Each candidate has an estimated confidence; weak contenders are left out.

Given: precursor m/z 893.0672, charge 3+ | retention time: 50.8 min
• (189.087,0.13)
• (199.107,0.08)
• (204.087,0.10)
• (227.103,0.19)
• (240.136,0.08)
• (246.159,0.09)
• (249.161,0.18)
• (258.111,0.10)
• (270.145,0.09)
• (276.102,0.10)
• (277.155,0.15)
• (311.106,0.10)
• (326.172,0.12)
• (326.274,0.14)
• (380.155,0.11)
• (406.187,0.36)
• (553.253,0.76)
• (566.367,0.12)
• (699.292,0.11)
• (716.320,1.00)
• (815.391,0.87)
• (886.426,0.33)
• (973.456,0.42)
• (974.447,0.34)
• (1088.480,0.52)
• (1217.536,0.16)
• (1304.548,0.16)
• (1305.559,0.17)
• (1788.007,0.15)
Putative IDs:
- SSSTAYM[+15.9949]QLSSLTSEDSAVYFC[+57.0215]AR 90%
Formula: C112H173N29O43S2 | Error: +4.3 ppm | Matched intensity: 73% | Bond coverage: 10 of 23 | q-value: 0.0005 | Measured neutral mass: 2676.180 Da
Fragment matches: y5 = 716.320, y6 = 815.391, y4 = 553.253, y9 = 1088.480, y8 = 973.456, y3 = 406.187, y7 = 886.426, y11 iso1 = 1305.559, y10 = 1217.536, y11 = 1304.548, int ST = 189.087, y5-NH3 = 699.292, int M[+15.9949]Q = 276.102, int YM[+15.9949] = 311.106, y2 = 246.159

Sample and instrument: Enzyme used for proteolysis: trypsin. Tandem mass spectra were obtained on Q Exactive by means of HCD fragmentation.